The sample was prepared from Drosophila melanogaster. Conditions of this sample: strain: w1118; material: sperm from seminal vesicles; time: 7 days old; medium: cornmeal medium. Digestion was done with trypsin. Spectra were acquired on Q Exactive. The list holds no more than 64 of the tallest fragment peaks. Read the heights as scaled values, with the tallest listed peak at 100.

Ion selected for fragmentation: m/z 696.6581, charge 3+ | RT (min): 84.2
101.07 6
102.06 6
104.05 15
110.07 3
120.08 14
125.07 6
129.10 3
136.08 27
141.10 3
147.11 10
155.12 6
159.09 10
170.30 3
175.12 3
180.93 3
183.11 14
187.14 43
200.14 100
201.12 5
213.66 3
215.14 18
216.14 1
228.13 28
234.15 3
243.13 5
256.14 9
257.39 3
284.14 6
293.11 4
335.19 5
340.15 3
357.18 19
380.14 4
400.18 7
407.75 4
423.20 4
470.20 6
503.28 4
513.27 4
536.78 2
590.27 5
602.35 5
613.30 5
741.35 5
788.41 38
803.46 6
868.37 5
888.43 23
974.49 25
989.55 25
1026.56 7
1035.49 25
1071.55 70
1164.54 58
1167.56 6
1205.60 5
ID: TITDYYEMPWADVNIEK 0.90
Organism: Drosophila melanogaster
Stretches of unproven order: T1-I2, T3-M8, A11-D12, N14-E16
Fragment assignments: y9 (1071.55); a2 (187.14); y7 (788.41); imm Y (136.08); y8 (974.49); b2 (215.14); imm M (104.05); y1 (147.11); imm W (159.09); internal PWAD (470.20); imm E (102.06); y5 (602.35); b7-18 (868.37); y4-18^2 (243.13); y4 (503.28); internal TDY (380.14); y1-18 (129.10)
Likely interfering peptide: NIEFFQFMTSK (2+), giving b2 (228.13); y2 (234.15); y3 (335.19); b3 (357.18); y7 (888.43); y9 (1164.54)